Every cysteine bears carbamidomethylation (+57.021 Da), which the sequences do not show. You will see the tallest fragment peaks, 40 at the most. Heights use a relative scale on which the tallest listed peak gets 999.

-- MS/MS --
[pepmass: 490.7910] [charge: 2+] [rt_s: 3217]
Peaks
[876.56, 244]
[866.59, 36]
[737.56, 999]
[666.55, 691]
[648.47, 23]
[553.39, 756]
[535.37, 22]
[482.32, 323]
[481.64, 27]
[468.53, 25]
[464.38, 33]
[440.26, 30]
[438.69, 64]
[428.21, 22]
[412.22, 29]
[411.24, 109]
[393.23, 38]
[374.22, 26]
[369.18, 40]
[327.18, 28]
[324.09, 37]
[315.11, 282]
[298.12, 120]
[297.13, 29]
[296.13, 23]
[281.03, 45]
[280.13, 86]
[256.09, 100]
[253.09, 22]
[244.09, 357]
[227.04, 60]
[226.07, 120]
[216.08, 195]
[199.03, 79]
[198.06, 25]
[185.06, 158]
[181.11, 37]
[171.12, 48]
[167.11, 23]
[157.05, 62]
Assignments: 185.06 -> y(1)+ | 411.24 -> y(3)+ | 482.32 -> y(4)+ | 553.39 -> y(5)+ | 666.55 -> y(6)+ | 737.56 -> y(7)+ | 866.59 -> y(8)+ | 244.09 -> b(2)+ | 315.11 -> b(3)+ | 428.21 -> b(4)+ | 167.11 -> y(1)-H2O+ | 280.13 -> y(2)-H2O+ | 393.23 -> y(3)-H2O+ | 464.38 -> y(4)-H2O+ | 535.37 -> y(5)-H2O+ | 648.47 -> y(6)-H2O+ | 226.07 -> b(2)-H2O+ | 297.13 -> b(3)-H2O+ | 216.08 -> a(2)+ | 298.12 -> y(2)+ or b(3)-NH3+ | 412.22 -> y(3)+ iso1
Possible identities: {"NEALAALLR(+10)": "very strong"}
Formula: C36[13C]6H75N9[15N]4O13
Calculated mass: 979.5690 Da
Mass error: -1.6 ppm
Matched intensity: 81%
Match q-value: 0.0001
Measured neutral mass: 979.567 Da

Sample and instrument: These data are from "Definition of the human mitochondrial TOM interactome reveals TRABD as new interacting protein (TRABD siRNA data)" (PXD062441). Source organism: Homo sapiens. The sample: strain: HEK293 Flp-In T-REx; material: whole cell lysate; medium: SILAC DMEM high glucose with 10% dialyzed FBS; time: 72 h after siRNA transfection; silac mix: TRABD siRNA versus non-targeting siRNA. The proteins had been digested by trypsin. Spectra were acquired by HCD fragmentation; the instrument was Orbitrap Ascend. Fragment masses are of low resolution, good to about 0.5 m/z.